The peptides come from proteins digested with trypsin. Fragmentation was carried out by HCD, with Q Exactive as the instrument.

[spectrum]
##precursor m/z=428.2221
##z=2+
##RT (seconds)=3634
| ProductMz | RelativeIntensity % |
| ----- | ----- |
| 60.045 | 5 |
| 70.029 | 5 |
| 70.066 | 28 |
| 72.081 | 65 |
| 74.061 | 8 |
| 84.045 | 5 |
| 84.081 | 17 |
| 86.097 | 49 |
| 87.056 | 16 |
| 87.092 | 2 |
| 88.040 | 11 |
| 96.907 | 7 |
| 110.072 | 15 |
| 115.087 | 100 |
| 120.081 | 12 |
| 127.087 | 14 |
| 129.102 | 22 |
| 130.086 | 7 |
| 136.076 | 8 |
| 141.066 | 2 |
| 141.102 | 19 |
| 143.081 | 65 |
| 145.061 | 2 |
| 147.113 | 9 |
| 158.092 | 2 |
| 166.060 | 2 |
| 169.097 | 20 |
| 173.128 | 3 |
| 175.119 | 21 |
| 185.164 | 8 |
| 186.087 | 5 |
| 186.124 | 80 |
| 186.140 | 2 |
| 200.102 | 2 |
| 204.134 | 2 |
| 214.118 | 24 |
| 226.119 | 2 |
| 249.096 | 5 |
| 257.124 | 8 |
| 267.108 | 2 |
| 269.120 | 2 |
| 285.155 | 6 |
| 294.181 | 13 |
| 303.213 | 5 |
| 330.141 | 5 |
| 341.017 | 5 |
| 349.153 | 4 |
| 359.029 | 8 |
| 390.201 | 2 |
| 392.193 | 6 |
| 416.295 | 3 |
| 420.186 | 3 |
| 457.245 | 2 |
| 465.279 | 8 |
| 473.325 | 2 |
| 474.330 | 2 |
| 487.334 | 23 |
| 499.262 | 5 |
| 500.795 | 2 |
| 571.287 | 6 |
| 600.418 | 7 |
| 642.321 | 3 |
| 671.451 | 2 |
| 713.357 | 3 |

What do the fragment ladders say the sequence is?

Neutral mass 854.430 Da (precursor m/z 428.2221, 2+).

y series (read from the C-terminus; start 19.018, water plus a proton):
y1 147.113: +128.095 = K
y2 294.181: +147.068 = F
y3 457.245: +163.064 = Y
y4 571.287: +114.042 = N
y5 642.321: +71.034 = A
y6 713.357: +71.036 = A
From the last y ion up to MH+: 142.08 = perhaps A + A

b ladder, read from the N-terminal end, beginning with a proton (1.007):
b2 143.081: +142.074 = perhaps A + A
b3 214.118: +71.037 = A
b4 285.155: +71.037 = A

Together the steps give [142.074]AANYFK, with each open stretch written as its mass.

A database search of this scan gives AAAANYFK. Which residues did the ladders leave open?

142.074 Da is AA, whose residues add up to 142.074.
Peptide mass: 854.429 Da (calculated).

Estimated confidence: 99%
Ions assigned: 84.08 (imm(K-NH3)), 87.06 (imm(N)), 115.09 (a2), 120.08 (imm(F)), 129.10 (y1-H2O), 130.09 (y1-NH3), 136.08 (imm(Y)), 143.08 (b2), 147.11 (y1), 158.09 (int. AN-CO), 186.09 (int. AN), 186.12 (a3), 214.12 (b3), 257.12 (int. AAN), 285.16 (b4), 294.18 (y2), 349.15 (int. ANY), 420.19 (int. AANY), 457.25 (y3), 571.29 (y4), 642.32 (y5), 713.36 (y6)